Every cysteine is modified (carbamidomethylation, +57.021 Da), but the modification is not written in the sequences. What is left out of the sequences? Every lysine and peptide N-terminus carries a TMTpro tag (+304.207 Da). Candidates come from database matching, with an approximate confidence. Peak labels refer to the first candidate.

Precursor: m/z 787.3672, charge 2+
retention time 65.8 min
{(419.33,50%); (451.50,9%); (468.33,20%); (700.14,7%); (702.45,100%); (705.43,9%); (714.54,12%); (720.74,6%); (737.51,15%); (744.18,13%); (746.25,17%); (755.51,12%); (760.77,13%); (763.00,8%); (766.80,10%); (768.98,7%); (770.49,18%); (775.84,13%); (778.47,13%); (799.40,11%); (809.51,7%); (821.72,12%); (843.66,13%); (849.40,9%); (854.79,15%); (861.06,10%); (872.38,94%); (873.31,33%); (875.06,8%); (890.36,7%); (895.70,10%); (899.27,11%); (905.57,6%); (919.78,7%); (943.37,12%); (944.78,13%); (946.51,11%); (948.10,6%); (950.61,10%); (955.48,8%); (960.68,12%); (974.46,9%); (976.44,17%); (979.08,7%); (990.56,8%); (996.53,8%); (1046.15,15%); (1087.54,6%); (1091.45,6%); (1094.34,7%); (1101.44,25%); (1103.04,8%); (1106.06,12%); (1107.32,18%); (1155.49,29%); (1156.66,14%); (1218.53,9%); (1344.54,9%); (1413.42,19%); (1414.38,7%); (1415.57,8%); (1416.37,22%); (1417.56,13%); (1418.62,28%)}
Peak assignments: y(3) +FD[-18.0106]R (419.33); y(6) +APD (702.45); b(1) +Y (468.33); b(5) (872.38); b(6) +A (943.37); b(8) +PD (1155.49); y(7)-H2O (799.40); precursor-H2O++ (778.47); b(5) M+1 (873.31); b(8) M+1 (1156.66)
Putative IDs: {"YTMGDAPDFD[-18.0106]R": 0.55, "another sequence or form": 0.45}
Neutral mass: 1572.720 Da

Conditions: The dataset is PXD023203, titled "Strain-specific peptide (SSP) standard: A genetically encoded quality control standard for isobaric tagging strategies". In terms of species, the sample is from Mus musculus. Experimental condition: material: liver; mixed channels: liver from 8 mouse strains (129S1/SvImJ, A/J, C57BL/6J, CAST/EiJ, NOD/ShiLtJ, NZO/HlLtJ, PWK/PhJ, WSB/EiJ). The proteins were cleaved with trypsin. Acquisition details: instrument Orbitrap Eclipse, fragmentation CID. Fragment m/z values are accurate only to about 0.5.